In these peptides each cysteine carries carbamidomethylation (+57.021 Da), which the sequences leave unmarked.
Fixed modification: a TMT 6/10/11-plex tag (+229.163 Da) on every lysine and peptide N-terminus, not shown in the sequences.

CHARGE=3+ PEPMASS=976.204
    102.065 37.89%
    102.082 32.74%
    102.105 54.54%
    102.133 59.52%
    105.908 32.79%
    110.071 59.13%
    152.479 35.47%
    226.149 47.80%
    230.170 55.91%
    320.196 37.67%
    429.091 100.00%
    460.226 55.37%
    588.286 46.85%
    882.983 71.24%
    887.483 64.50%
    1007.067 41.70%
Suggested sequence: DDQVTVIGAGVTLHEALAAAEM(+15.99)LK
How sure: low
Measured neutral mass: 2925.590 Da
Matched peaks: Imm-H (110.071), cleaved tag (230.170), b_2 (460.226), b_3 (588.286), b_15 2+ (882.983), b_6 (887.483)

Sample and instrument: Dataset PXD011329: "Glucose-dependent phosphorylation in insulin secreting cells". The analysed material came from Rattus norvegicus. The protein sample was treated with trypsin for digestion. MS used: LTQ Orbitrap Elite.